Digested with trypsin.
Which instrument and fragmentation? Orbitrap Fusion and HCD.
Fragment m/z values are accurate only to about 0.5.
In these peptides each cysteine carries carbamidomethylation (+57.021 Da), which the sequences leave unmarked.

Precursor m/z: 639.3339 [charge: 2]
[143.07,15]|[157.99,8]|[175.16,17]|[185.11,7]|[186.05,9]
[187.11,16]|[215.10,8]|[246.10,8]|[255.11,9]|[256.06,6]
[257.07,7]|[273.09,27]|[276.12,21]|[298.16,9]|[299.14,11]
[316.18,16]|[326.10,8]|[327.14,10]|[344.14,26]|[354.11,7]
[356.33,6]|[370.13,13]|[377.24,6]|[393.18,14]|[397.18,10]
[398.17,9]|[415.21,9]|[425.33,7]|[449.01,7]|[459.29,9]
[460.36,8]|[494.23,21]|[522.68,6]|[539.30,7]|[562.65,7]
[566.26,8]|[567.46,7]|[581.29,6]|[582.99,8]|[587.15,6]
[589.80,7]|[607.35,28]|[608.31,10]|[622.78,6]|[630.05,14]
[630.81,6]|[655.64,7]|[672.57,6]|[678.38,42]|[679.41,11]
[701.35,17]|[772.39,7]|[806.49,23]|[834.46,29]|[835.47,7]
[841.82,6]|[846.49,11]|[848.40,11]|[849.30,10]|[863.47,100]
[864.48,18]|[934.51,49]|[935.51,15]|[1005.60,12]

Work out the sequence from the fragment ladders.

Precursor m/z 639.3339 at 2+ works out to 1276.653 Da neutral mass.

Start at 19.018 (water plus a proton) and follow the y series from the C-terminus:
y1 175.16: +156.14 = R
y2 246.10: +70.94 = A
y3 393.18: +147.08 = F
y4 494.23: +101.05 = T
y5 607.35: +113.12 = L/I
y6 678.38: +71.03 = A
y7 806.49: +128.11 = K/Q
y8 863.47: +56.98 = G
y9 934.51: +71.04 = A
y10 1005.60: +71.09 = A
Final y -> MH+: 272.06 = a stretch that the mass alone does not identify

b ladder (N-terminus first), start = proton (1.007):
b? 273.09: +272.08 = a stretch that the mass alone does not identify
b? 344.14: +71.05 = A
b? 415.21: +71.07 = A

The steps fix (272.08 Da)AAG(K/Q)ALTFAR, where a mass stands for residues that they leave open. L = Leu or Ile.

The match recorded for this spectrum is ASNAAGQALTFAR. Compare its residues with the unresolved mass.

Gap 272.08 -> ASN (272.112)
Its calculated mass is 1276.652 Da, and the precursor gives 1276.653.

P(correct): 99%
Marked peaks: y1+ 175.16, y2+ 246.10, b3-H2O+ 255.11, b3+ 273.09, a4+ 316.18, b4-H2O+ 326.10, b4-NH3+ 327.14, b4+ 344.14, y3+ 393.18, b5-H2O+ 397.18, b5+ 415.21, y4+ 494.23, y5+ 607.35, y5+ M+1 608.31, y6+ 678.38, y6+ M+1 679.41, y7+ 806.49, y8-NH3+ 846.49, y8+ 863.47, y8+ M+1 864.48, y9+ 934.51, y9+ M+1 935.51, y10+ 1005.60